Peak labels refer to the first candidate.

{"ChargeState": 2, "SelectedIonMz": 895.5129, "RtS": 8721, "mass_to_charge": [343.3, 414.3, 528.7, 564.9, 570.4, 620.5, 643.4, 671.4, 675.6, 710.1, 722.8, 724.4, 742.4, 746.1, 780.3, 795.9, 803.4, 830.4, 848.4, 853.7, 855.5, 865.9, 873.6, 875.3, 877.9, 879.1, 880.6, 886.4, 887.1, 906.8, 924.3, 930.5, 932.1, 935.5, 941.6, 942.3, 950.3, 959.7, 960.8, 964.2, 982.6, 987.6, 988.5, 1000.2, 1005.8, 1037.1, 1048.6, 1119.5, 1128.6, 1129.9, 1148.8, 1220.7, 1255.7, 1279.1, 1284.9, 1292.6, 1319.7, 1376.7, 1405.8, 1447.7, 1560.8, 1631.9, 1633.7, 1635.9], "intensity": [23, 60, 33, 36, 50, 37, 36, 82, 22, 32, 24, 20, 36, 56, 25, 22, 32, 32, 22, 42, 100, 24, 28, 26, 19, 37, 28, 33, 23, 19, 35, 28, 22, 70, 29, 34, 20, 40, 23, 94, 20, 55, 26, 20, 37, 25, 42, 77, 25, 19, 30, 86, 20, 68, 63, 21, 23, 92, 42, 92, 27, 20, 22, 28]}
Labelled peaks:
* 343.3 = b1
* 414.3 = b2
* 570.4 = b4
* 643.4 = a5
* 671.4 = b5
* 724.4 = b6-H2O or y13++
* 742.4 = b6
* 830.4 = y6-H2O
* 848.4 = y6
* 855.5 = b7
* 886.4 = parent-H2O++
* 935.5 = y7
* 1048.6 = y8
* 1119.5 = y9
* 1220.7 = y10
* 1292.6 = b10
* 1319.7 = y11
* 1376.7 = y12
* 1405.8 = b11
* 1447.7 = y13
Interpretation: (tmt)-LAGVTALSC(cam)W(kyn)LPLR 0.90
Formula: C78[13C]4H137N20[15N]O21S
Mass error: -0.6 ppm
Bonds covered: 10 of 13
Protein's organism: Homo sapiens

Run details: Sample species: Homo sapiens. Sample conditions: fraction: 17. The digest was prepared with trypsin. How were the spectra acquired? On Orbitrap Fusion Lumos, using CID. Fragment masses are of low resolution, good to about 0.5 m/z.